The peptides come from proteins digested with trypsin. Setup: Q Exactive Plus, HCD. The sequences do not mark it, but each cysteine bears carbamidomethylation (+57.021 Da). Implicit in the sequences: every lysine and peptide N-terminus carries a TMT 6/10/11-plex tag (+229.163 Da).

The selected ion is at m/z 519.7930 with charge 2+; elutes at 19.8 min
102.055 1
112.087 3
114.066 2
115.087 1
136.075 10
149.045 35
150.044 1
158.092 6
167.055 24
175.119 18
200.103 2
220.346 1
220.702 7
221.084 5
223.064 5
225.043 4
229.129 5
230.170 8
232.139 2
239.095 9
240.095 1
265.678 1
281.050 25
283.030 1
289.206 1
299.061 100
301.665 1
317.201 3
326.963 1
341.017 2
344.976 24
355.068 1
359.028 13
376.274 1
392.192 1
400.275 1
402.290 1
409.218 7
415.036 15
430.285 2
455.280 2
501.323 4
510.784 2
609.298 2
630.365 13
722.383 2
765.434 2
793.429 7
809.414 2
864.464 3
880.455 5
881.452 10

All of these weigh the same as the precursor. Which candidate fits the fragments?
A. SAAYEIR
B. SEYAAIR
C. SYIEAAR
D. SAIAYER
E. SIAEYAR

The answer is E, SIAEYAR. Matched b and y ions per candidate: 4 for A, 6 for B, 5 for C, 5 for D and 10 for E.

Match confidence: high, 99%
Marked peaks: [(175.119, "y1 +R"), (409.218, "y3 +YA"), (609.298, "y5 +AE"), (722.383, "y6 +I"), (317.201, "b1 +S"), (430.285, "b2 +I"), (501.323, "b3 +A"), (630.365, "b4 +E"), (793.429, "b5 +Y"), (864.464, "b6 +A"), (158.092, "y1-NH3"), (229.129, "y2-NH3"), (392.192, "y3-NH3"), (289.206, "a1"), (402.290, "a2"), (765.434, "a5"), (510.784, "parent-H2O 2+"), (102.055, "immonium E"), (112.087, "immonium R-NH3"), (136.075, "immonium Y"), (230.170, "tag ion")]